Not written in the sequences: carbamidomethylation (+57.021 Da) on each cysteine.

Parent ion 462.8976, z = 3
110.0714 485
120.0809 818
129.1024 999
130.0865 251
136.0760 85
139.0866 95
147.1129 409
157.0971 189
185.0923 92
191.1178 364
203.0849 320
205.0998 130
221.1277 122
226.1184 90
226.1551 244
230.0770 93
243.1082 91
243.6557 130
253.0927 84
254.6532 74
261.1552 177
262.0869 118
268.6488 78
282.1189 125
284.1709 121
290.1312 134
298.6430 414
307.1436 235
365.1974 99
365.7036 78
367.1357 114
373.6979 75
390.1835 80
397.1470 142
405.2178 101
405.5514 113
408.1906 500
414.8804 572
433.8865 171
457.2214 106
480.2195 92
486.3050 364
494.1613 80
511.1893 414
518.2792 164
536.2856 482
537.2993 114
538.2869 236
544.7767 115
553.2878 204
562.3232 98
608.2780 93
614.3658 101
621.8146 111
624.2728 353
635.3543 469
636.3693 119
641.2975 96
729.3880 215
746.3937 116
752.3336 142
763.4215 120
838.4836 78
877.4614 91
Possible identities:
  SGHDNLQVKTCK [99%]
Calculated mass: 1385.6721 Da; Intensity explained: 54%; Backbone bonds with an ion: 11 of 11; Neutral mass: 1385.671 Da; Order not fixed by the main ion series: none
Labelled peaks: {"y(1)-18": 129.1024, "y(10)^3+": 414.8804, "y(3)": 408.1906, "H immonium": 110.0714, "y(4)": 536.2856, "y(5)": 635.3543, "b(5)": 511.1893, "y(1)": 147.1129, "b(6)": 624.2728, "y(1)-17": 130.0865, "y(2)": 307.1436, "y(9)^2+": 553.2878, "y(11)^3+": 433.8865, "y(4)-18": 518.2792, "b(7)": 752.3336, "b(4)": 397.1470, "b(3)": 282.1189, "y(6)-17": 746.3937, "y(9)-17^2+": 544.7767, "internal-HDN": 367.1357, "y(10)^2+": 621.8146, "prec-17^3+": 457.2214, "internal-HDNL": 480.2195, "y(3)-18": 390.1835, "b(5)-17": 494.1613, "y(4)^2+": 268.6488, "y(6)-17^2+": 373.6979}

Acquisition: Recorded for this sample: run type: standard. Fragmentation by HCD. The sample consists of synthetic peptides.